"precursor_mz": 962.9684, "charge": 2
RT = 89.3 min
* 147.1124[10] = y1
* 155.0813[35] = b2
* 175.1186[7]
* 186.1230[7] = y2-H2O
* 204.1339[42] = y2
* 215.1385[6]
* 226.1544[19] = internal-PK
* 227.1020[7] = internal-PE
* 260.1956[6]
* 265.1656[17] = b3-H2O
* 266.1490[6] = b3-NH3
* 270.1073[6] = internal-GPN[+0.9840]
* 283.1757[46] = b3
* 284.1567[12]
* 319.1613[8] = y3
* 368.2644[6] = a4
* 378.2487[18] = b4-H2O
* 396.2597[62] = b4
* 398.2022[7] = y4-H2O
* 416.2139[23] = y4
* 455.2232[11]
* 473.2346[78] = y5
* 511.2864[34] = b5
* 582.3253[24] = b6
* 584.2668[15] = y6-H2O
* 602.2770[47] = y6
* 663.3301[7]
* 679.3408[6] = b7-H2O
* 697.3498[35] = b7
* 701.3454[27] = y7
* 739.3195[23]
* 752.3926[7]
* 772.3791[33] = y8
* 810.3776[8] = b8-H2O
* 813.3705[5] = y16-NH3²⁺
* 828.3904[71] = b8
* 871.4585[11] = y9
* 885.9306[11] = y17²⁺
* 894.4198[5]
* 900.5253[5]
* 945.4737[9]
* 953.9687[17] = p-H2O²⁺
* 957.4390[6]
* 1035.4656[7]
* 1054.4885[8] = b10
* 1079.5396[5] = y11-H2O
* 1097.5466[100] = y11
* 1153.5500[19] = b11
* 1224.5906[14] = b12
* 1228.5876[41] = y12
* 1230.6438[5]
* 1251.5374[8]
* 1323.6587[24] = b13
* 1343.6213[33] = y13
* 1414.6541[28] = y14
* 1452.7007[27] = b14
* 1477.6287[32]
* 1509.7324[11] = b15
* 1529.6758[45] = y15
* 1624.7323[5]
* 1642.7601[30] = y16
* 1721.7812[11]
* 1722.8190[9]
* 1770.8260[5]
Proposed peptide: GPKLDADMPEVAVEGPN[+0.9840]GK
Probability: 99%
Modified residues: deamidation on N17 | Molecular formula: C82H133N21O30S | Monoisotopic mass: 1923.9248 Da | Error: -1.3 ppm | Matched intensity: 86% | Bonds covered: 16 of 18 | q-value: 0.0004 | Protein match: Neuroblast differentiation-associated protein AHNAK (AHNAK, Q09666) | Position in protein: 2350-2368 | Precursor neutral mass: 1923.922 Da | Residues the ladder does not order: G1-P2, P9-E10

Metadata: The study's record names Homo sapiens and Mus musculus. Enzyme used for proteolysis: trypsin. Acquired on Q Exactive.